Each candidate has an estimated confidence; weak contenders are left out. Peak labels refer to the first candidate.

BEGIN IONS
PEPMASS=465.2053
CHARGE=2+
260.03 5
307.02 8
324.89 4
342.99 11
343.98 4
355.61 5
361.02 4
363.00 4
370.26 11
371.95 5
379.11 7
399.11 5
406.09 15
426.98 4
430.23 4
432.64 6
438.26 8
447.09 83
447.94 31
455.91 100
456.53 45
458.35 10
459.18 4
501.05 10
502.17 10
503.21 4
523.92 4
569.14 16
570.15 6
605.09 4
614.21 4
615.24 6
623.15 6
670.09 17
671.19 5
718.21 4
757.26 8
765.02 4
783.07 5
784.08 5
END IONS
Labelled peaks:
307.02,y2+ +C(+57.02)K
406.09,y3+ +V
569.14,y4+ +Y
670.09,y5+ +T
757.26,y6+ +S
379.11,y6++
260.03,b3+ +DGS
361.02,b4+ +T
623.15,b6+ +YV
370.26,y6-H2O++
342.99,b4-H2O+
605.09,b6-H2O+
455.91,p-H2O++
570.15,y4+ iso1
671.19,y5+ iso1
Proposed peptide: DGSTYVC(+57.02)K [99%]
Modifications: carbamidomethylation on C7; Formula: C38H60N10O15S; Theoretical neutral mass: 928.3960 Da; Precursor error: +0.0 ppm; Share of listed intensity explained: 44%; Bond coverage: 5 of 7; Precursor neutral mass: 928.396 Da; Order not fixed by the main ion series: D1-G2, C7-K8

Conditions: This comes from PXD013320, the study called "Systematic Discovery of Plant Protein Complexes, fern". Source species: Ceratopteris richardii. Sample details: run type: fraction series; material: frond extract; extract: native extract, size exclusion chromatography. The peptides result from digestion with trypsin. Note that the instrument was Orbitrap Fusion. MS2 resolution: low (0.5 m/z tolerance).